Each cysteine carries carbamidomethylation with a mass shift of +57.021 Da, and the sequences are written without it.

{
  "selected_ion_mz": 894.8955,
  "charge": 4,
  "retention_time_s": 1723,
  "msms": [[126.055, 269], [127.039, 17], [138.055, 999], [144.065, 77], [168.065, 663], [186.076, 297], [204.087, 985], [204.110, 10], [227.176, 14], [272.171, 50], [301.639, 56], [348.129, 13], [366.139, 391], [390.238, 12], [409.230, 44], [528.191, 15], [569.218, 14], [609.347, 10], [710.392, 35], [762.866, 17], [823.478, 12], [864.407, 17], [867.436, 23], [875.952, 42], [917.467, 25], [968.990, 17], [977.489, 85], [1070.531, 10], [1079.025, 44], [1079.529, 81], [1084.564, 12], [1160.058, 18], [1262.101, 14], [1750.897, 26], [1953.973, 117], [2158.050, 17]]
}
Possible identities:
1) LIYYN(HexNAc5Hex5)CTITTVHPR (90%)
Mods: an N-glycan of composition HexNAc5Hex5 on N5
Monoisotopic mass: 3575.5482 Da
Precursor mass error: +1.3 ppm
Explained intensity: 89%
Fragment assignments:
  138.055 ox HexNAc fragment
  144.065 ox HexNAc fragment
  168.065 ox HexNAc-2H2O
  186.076 ox HexNAc-H2O
  204.087 ox HexNAc
  227.176 b2
  272.171 y2
  366.139 ox HexHexNAc
  390.238 b3
  409.230 y3
  528.191 ox Hex2HexNAc
  609.347 y5
  710.392 y6
  762.866 y12 2+
  823.478 y7
  875.952 Y0 2+
  977.489 Y1 2+
  1079.025 Y2 2+
  1079.529 Y2 2+ M+1
  1084.564 y9
  1160.058 Y3 2+
  1750.897 Y0
  1953.973 Y1

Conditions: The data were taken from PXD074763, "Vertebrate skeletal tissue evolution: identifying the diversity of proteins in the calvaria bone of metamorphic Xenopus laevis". Sample organism: Xenopus laevis. The study characterises the protein composition of calvaria (frontoparietal) bone from metamorphic Xenopus laevis tadpoles, to compare variation between sister proteins produced by gene duplication. Bone matrix proteins were extracted sequentially with guanidine (E1) and then EDTA (E2) and analysed by shotgun proteomics. Experimental condition: material: calvaria bone (frontoparietal); time: stage NF60 (metamorphic tadpole). The protease here was trypsin. Instrument: Q Exactive HF-X, HCD.